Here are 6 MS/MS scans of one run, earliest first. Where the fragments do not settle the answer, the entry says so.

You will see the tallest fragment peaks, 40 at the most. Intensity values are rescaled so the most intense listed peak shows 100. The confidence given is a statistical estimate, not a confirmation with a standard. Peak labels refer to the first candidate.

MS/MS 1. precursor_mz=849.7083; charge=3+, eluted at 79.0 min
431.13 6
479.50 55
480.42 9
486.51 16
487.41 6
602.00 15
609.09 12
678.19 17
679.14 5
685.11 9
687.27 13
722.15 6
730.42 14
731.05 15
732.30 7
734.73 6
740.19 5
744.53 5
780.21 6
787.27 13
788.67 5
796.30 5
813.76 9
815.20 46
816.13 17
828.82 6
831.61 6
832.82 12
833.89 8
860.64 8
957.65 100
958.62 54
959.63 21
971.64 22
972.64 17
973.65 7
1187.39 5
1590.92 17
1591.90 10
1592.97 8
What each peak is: no assignments
Best hit: unidentified

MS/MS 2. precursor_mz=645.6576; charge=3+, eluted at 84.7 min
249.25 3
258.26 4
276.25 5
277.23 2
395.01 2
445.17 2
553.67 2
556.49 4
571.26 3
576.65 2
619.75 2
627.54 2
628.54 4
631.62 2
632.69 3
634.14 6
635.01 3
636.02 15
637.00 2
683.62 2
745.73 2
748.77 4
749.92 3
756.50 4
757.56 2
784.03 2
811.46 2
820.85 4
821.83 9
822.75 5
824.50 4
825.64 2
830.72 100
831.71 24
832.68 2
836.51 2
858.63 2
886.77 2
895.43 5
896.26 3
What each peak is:
249.25 a(2)
258.26 y(2)-H2O
276.25 y(2)
556.49 y(9)^2
756.50 y(6)
757.56 y(6)+i
824.50 b(6)
825.64 b(6)+i
830.72 b(13)^2
Best hit: YLYLRN[Deamidated]NQIDHIDEK [0.70] or YLYLRNN[Deamidated]QIDHIDEK [0.15] or YLYLRNNQ[Deamidated]IDHIDEK [0.10]
Too few site-determining ions to place the modification firmly.

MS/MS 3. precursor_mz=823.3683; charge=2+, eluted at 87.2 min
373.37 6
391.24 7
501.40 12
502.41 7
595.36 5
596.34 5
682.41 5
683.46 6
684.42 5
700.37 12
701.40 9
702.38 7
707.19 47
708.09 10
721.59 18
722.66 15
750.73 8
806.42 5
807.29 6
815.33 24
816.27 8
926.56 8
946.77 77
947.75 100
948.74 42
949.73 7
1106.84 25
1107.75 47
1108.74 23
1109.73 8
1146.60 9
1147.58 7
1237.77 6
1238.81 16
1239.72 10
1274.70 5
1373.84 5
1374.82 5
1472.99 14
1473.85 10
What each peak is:
373.37 y(3)
391.24 b(3)-H2O
501.40 y(4)
682.41 b(5)-H2O
683.46 b(5)-NH3
700.37 b(5)
721.59 y(6)
815.33 precursor-NH3^2
946.77 y(8)
1106.84 y(9)
1237.77 y(10)
Best hit: FSC[Propionamide]MC[Carbamidomethyl]PQGYQVVR [0.70]

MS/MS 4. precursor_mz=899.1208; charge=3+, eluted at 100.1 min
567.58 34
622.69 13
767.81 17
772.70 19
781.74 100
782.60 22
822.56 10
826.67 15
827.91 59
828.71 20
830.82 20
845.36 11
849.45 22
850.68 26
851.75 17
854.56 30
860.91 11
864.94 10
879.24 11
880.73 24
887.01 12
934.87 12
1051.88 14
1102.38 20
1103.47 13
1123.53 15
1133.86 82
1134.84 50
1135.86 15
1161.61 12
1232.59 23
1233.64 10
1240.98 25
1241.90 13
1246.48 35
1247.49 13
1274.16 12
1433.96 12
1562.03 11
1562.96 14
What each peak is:
567.58 y(11)^2
767.81 y(15)^2
781.74 b(15)^2
850.68 y(8)
851.75 y(8)+i
1123.53 b(22)^2
1133.86 y(11)
1134.84 y(11)+i
1161.61 b(11)
1246.48 b(24)^2
Best hit: KYGGPPPDSVYSGQQPSVGTEIFVGK with an M+1 precursor [0.40] or KYGGPPPDSVYSGQQ[Deamidated]PSVGTEIFVGK [0.30] or KYGGPPPDSVYSGQ[Deamidated]QPSVGTEIFVGK [0.15]

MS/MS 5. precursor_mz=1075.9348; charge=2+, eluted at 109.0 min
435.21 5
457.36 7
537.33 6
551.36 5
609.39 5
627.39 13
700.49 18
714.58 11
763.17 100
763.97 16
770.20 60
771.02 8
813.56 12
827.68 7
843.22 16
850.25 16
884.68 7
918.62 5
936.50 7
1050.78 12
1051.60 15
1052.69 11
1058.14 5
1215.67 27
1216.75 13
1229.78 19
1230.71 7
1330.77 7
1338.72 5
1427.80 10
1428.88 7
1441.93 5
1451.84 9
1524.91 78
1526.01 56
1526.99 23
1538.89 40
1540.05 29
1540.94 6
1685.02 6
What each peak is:
435.21 b(3)-H2O
537.33 y(4)
609.39 b(4)-H2O
627.39 b(4)
700.49 y(5)
714.58 y(12)^2
763.17 y(13)^2
813.56 y(6)
850.25 y(14)^2
884.68 y(7)
918.62 b(7)-H2O
936.50 b(7)
1051.60 y(9)-NH3
1052.69 y(9)-NH3+i
1215.67 y(10)
1216.75 y(10)+i
1330.77 y(11)
1338.72 b(11)
1427.80 y(12)
1428.88 y(12)+i
1451.84 b(12)
1524.91 y(13)
1526.01 y(13)+i
Best hit: EC[Carbamidomethyl]YC[Propionamide]PPDFPSALYC[Carbamidomethyl]DSR [0.90]

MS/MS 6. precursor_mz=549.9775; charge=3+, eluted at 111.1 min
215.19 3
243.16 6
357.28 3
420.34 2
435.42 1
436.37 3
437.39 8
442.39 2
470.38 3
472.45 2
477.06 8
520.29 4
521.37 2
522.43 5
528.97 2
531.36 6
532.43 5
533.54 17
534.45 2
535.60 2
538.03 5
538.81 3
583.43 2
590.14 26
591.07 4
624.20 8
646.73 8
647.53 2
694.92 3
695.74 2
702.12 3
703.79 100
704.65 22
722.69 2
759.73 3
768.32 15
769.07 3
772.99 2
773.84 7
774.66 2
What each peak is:
215.19 a(2)
243.16 b(2)
357.28 b(3)
420.34 y(6)^2
470.38 b(4)
477.06 y(7)^2
533.54 y(8)^2
590.14 y(9)^2
646.73 y(10)^2
703.79 y(11)^2
768.32 y(12)^2
Best hit: LENLLLLDLQH[Carbamidomethyl]NR [0.40] or LENLLLLD[Carbamidomethyl]LQHNR [0.35]
Too few site-determining ions to place the modification firmly.

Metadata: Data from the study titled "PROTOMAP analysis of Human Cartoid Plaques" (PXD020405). Source organism: Homo sapiens. Digestion: trypsin. The experiment used CID for fragmentation. Expect fragment mass errors of up to 0.5 m/z.